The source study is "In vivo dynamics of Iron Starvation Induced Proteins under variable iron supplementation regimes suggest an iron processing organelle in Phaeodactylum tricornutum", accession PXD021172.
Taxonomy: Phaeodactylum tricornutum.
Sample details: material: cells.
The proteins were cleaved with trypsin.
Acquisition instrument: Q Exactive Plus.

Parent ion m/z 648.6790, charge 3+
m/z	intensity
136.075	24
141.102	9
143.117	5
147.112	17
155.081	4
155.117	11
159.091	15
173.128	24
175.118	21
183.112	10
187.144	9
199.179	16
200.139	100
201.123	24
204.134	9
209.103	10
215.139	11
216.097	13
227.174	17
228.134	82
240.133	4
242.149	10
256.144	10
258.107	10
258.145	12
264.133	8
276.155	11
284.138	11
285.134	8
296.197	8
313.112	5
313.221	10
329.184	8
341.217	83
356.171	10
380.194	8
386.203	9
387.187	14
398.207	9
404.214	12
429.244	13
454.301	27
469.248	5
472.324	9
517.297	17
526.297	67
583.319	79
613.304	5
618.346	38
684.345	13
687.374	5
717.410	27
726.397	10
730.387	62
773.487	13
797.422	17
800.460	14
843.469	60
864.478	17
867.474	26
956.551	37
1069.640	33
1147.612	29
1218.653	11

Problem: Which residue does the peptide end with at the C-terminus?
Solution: Lysine, i.e. K.

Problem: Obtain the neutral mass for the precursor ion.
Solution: 1943.015 Da; that is (m/z − 1.00728) times 3.

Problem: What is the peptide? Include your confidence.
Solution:
1) LSQLFHAPWFVTLQEK - 90%

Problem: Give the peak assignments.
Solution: 147.112 [y1], 276.155 [y2], 404.214 [y3], 517.297 [y4], 618.346 [y5], 717.410 [y6], 864.478 [y7], 1147.612 [y9], 1218.653 [y10], 201.123 [b2], 329.184 [b3], 726.397 [b6], 797.422 [b7], 258.145 [y2-18], 386.203 [y3-18], 387.187 [y3-17], 183.112 [b2-18], 173.128 [a2], 356.171 [internal-FHA], 159.091 [immonium W]

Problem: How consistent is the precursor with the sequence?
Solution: We calculate m/z 648.6841, so the error is -7.9 ppm.

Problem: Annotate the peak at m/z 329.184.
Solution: The signal at m/z 329.184 corresponds to b3, namely the first 3 residues (LSQ), charge 1+.

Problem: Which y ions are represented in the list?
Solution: y1, y2, y3, y4, y5, y6, y7, y9 and y10.

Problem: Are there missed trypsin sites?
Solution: No, none.